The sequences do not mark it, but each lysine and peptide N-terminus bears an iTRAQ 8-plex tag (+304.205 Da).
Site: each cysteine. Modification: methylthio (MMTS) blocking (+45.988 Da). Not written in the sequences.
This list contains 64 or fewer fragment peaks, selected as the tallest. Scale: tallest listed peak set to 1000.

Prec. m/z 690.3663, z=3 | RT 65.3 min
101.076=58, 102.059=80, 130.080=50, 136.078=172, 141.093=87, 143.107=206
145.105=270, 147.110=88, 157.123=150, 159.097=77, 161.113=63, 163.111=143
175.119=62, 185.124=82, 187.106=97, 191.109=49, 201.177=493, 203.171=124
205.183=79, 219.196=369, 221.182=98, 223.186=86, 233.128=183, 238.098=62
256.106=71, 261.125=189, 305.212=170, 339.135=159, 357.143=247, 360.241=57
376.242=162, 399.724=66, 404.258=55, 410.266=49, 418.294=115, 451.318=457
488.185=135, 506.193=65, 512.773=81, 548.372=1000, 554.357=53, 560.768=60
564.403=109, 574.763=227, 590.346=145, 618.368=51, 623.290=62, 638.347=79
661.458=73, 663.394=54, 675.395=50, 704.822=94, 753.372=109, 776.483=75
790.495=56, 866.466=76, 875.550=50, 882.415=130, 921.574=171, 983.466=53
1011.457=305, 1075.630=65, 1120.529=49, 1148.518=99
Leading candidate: AFDDEEHPYLPK
Conf.: almost certain, 99%
Modifications: only the fixed ones; Monoisotopic mass: 2068.0727 Da; Precursor mass error: +2.1 ppm; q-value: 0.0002; Precursor neutral mass: 2068.077 Da; Residues whose order the peaks leave open: A1-D3
Marked peaks: 451.318 y1 +K | 548.372 y2 +P | 661.458 y3 +L | 921.574 y5 +PY | 638.347 b3 +AFD | 753.372 b4 +D | 882.415 b5 +E | 1011.457 b6 +E | 1148.518 b7 +H | 574.763 b7^2+ | 623.290 b8^2+ +P | 704.822 b9^2+ +Y | 983.466 a6 | 1120.529 a7 | 136.078 immonium Y | 305.212 tag ion

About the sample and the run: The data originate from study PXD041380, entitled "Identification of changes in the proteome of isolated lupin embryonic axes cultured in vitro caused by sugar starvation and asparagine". Species in the dataset: Lupinus albus and Lupinus mutabilis. Sample conditions: material: embryonic axes; time: 96 h in vitro culture; medium: Heller medium. Enzymatic digestion was performed using trypsin. Instrument | Q Exactive.